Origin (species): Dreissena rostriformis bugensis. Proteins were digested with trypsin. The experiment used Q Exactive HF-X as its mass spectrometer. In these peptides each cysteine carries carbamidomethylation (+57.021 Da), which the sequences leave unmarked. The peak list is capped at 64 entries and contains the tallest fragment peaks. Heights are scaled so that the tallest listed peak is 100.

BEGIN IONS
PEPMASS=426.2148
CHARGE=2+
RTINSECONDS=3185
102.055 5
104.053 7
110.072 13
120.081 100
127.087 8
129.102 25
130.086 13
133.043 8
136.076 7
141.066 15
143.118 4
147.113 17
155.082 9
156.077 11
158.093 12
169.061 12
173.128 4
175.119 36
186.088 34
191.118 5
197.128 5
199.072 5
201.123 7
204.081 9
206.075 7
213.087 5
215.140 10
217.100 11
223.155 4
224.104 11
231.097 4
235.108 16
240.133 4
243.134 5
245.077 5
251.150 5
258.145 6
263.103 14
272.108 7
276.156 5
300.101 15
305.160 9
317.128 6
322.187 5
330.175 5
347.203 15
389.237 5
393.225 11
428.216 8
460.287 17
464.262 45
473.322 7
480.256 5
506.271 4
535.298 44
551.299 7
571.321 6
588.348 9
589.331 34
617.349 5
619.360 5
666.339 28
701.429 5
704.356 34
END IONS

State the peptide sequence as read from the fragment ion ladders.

The precursor sits at m/z 426.2148 with charge 2+, so the neutral mass is 850.415 Da.

y ladder (C-terminus first), start = water + proton (19.018):
y1 175.119: +156.101 = R
y2 322.187: +147.068 = F
y3 393.225: +71.038 = A
y4 464.262: +71.037 = A
y5 535.298: +71.036 = A
y6 666.339: +131.041 = M
From the last y ion up to MH+: 185.08 = perhaps A + N, or G + Q (order unknown)

b ions in order from the N-terminus, measured from a proton (1.007):
b2 186.088: +185.081 = perhaps A + N, or G + Q (order unknown)
b3 317.128: +131.040 = M

Combined: {185.081}MAAAFR. These steps give only the mass of each gap.

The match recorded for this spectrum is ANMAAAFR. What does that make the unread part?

185.081 Da is AN, whose residues add up to 185.080.
Whole peptide: calculated 850.412 Da, measured 850.415.

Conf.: 0.99
Peaks accounted for:
- imm F, 120.081
- y4, 464.262
- y5, 535.298
- y1, 175.119
- b2, 186.088
- y6, 666.339
- b3-NH3, 300.101
- b2-NH3, 169.061
- a2, 158.093
- y3, 393.225
- y2-NH3, 305.160
- imm M, 104.053
- b3, 317.128
- y2, 322.187